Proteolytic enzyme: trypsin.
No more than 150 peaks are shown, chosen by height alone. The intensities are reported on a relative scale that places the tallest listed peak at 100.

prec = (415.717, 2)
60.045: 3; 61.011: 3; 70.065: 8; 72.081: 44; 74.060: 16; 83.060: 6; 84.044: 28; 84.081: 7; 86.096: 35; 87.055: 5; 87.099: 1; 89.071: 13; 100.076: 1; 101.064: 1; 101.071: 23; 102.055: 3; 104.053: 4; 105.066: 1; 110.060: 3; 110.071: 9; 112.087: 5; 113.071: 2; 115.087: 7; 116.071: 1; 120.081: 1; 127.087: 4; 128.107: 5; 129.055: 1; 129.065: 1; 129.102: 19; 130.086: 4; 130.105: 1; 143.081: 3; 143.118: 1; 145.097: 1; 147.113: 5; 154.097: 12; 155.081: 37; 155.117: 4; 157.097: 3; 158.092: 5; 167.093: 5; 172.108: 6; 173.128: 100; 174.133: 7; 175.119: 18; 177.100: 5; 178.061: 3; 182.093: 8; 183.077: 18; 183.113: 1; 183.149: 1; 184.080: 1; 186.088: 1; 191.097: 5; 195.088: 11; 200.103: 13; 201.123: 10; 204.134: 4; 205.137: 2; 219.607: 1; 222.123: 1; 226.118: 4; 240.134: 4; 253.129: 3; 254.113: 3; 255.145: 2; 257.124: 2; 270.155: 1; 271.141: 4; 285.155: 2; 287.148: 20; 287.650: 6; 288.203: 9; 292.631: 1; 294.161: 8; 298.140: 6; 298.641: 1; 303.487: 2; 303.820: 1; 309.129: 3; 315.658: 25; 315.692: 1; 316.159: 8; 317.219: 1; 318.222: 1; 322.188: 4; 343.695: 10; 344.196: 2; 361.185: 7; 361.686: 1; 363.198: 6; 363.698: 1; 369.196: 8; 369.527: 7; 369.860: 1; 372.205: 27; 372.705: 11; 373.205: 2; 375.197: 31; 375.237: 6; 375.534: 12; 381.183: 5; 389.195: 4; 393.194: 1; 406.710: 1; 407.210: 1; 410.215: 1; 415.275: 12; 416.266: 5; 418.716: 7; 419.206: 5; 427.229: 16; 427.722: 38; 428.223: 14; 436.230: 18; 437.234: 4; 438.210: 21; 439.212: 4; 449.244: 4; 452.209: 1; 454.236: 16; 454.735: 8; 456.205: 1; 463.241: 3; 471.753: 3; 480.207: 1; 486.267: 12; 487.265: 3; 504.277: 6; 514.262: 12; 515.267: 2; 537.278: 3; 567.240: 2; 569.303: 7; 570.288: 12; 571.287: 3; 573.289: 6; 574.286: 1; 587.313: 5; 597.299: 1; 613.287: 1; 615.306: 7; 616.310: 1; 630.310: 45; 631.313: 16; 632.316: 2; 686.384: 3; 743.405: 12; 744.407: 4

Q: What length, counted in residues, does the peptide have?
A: Number of residues: 7.

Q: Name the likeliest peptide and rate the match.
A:
1. SIGHNFR - 0.99

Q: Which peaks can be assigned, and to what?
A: y1 175.119, y2 322.188, y3 436.230, y4 573.289, y4(2+) 287.148, y5 630.310, y5(2+) 315.658, y6(2+) 372.205, b2 201.123, y1-NH3 158.092, y3-NH3 419.206, y5-NH3 613.287, b2-H2O 183.113, b3-H2O 240.134, a1 60.045, a2 173.128, p-H2O(2+) 406.710, internal GHN 309.129, immonium L/I 86.096, immonium N 87.055, immonium H 110.071, immonium R-NH3 112.087, immonium F 120.081, immonium L/I 13C 87.099, a2 13C 174.133, y4(2+) 13C 287.650, y5(2+) 13C 316.159, y6(2+) 13C 372.705, y6(2+) 13C2 373.205, y3 13C 437.234, y5 13C 631.313, y5 13C2 632.316

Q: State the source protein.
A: UDP-4-amino-4,6-dideoxy-N-acetyl-beta-L-altrosamine transaminase (pseC, O25130, Helicobacter pylori), residues 224 to 230.

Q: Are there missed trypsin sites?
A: None.